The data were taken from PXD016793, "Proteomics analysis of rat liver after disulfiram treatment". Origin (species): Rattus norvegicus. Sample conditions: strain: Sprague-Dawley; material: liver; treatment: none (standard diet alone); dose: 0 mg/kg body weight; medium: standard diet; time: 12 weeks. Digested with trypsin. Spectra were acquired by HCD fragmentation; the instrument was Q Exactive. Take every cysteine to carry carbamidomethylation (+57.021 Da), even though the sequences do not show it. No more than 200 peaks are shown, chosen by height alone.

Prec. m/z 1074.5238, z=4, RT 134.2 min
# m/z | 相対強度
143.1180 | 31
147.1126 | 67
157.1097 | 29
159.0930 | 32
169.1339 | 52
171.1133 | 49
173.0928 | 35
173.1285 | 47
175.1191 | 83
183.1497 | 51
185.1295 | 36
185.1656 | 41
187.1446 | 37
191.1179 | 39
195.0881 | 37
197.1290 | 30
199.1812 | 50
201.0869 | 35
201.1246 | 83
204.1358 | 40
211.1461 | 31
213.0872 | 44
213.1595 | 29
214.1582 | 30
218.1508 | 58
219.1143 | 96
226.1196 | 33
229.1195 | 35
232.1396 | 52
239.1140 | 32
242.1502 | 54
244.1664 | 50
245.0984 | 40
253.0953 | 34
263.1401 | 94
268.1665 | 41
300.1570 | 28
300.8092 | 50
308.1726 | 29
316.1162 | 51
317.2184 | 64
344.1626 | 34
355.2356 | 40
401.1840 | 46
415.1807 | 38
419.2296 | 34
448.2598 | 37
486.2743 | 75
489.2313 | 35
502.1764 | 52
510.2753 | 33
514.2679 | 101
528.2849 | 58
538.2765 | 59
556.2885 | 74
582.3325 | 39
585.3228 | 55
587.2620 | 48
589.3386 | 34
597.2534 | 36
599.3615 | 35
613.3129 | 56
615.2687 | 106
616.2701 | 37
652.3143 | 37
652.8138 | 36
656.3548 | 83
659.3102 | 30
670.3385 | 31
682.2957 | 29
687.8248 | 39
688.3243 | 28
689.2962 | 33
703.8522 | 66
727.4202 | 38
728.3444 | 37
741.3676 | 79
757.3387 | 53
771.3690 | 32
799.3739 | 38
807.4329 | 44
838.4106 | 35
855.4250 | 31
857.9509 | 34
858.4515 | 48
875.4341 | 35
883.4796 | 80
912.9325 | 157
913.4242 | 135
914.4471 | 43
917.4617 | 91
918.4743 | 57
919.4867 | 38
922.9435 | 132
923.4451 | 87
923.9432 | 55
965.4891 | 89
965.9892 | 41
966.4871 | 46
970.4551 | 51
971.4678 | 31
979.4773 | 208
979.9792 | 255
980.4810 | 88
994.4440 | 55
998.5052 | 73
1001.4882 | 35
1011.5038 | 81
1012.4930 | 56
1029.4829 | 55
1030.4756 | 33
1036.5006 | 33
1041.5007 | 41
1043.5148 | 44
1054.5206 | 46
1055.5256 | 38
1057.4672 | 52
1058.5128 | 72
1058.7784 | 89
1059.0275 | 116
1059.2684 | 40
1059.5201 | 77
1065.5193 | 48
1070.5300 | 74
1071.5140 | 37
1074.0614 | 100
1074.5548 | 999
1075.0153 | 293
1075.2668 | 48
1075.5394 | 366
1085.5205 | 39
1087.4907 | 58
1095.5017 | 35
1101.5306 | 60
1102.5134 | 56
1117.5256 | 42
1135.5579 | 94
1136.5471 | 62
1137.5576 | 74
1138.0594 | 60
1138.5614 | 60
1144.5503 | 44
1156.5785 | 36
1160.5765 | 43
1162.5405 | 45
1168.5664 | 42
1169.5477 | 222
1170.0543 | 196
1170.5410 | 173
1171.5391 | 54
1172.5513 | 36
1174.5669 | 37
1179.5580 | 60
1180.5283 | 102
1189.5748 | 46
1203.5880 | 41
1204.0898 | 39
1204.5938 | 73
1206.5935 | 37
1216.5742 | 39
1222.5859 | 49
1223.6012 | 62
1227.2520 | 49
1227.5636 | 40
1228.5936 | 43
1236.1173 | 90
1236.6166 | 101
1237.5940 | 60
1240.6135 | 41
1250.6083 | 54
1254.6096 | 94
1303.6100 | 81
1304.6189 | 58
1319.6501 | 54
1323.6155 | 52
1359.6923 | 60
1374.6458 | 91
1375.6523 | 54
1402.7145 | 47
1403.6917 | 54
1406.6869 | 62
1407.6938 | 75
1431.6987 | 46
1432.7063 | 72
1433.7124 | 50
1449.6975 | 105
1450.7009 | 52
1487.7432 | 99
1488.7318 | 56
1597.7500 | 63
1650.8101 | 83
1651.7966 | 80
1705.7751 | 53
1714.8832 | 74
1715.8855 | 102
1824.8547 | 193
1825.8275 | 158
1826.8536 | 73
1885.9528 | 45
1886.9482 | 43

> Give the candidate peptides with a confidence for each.
AFVTHGGANGVYEAIYHGIPM[Oxidation]VGIPMFGEQHDNIAHMVAK
Chance of being right: 0.99

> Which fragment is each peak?
147.1126 (y1), 218.1508 (y2), 317.2184 (y3), 448.2598 (y4), 585.3228 (y5), 656.3548 (y6), 883.4796 (y8), 998.5052 (y9), 1135.5579 (y10), 1449.6975 (y13), 1824.8547 (y16), 912.9325 (y16^2), 1169.5477 (y21^2), 1254.6096 (y23^2), 219.1143 (b2), 419.2296 (b4), 556.2885 (b5), 613.3129 (b6), 670.3385 (b7), 741.3676 (b8), 855.4250 (b9), 1011.5038 (b11), 1174.5669 (b12), 1303.6100 (b13), 652.3143 (b13^2), 1374.6458 (b14), 687.8248 (b14^2), 1487.7432 (b15), 1650.8101 (b16), 922.9435 (b18^2), 979.4773 (b19^2), 1101.5306 (b21^2), 1179.5580 (b23^2), 1236.1173 (b24^2), 1237.5940 (b35^3), 201.1246 (y2-17), 1431.6987 (y13-18), 1137.5576 (y21-64^2), 1160.5765 (y21-18^2), 538.2765 (b5-18), 1826.8536 (b18-18), 191.1179 (a2), 143.1180 (int GI-28), 171.1133 (int GI), 173.0928 (int EA-28), 183.1497 (int IP-28), 185.1295 (int AI), 195.0881 (int HG), 201.0869 (int EA), 211.1461 (int IP), 239.1140 (int TH), 253.0953 (int HD), 263.1401 (int VY), 268.1665 (int GIP), 308.1726 (int HGI), 344.1626 (int PM[Oxidation]V), 401.1840 (int PM[Oxidation]VG), 514.2679 (int PM[Oxidation]VGI), 652.8138 (b13^2 M+1), 688.3243 (b14^2 M+1), 923.4451 (b18^2 M+1), 923.9432 (b18^2 M+2), 979.9792 (b19^2 M+1), 980.4810 (b19^2 M+2), 1138.0594 (y21-64^2 M+1), 1138.5614 (y21-64^2 M+2), 1170.0543 (y21^2 M+1), 1236.6166 (b24^2 M+1), 1304.6189 (b13 M+1), 1375.6523 (b14 M+1), 1432.7063 (y13-18 M+1), 1433.7124 (y13-18 M+2), 1450.7009 (y13 M+1)

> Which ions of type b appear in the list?
b2, b4, b5, b6, b7, b8, b9, b11, b12, b13, b14, b15, b16, b18, b19, b21, b23, b24 and b35.